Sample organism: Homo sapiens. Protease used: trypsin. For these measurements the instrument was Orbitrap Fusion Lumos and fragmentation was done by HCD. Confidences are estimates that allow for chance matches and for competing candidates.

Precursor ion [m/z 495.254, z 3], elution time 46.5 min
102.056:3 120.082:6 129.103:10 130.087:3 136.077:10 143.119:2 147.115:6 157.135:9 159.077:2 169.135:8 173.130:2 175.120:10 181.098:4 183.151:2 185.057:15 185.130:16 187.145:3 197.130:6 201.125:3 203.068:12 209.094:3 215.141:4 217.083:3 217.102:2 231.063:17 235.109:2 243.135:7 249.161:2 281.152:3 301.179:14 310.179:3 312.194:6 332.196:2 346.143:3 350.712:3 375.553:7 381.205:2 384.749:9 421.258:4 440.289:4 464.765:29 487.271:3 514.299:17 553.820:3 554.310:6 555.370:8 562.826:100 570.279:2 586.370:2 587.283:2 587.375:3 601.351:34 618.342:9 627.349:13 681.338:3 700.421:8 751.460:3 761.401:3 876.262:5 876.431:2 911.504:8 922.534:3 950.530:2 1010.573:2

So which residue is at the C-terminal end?
Arginine (R)

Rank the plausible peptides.
DDEPVC[Carbamidomethyl]GRPLGIR, 0.99

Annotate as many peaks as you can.
  562.826 y(10)^2
  464.765 y(8)^2
  514.299 y(9)^2
  231.063 b(2)
  627.349 y(11)^2
  203.068 a(2)
  175.120 y(1)
  618.342 y(11)-H2O^2
  384.749 y(7)^2
  555.370 y(5)
  911.504 y(8)-NH3
  169.135 internal PV-CO
  375.553 y(10)^3
  197.130 internal PV
  554.310 y(10)-NH3^2
  751.460 y(7)-NH3
  102.056 imm E
  1010.573 y(9)-NH3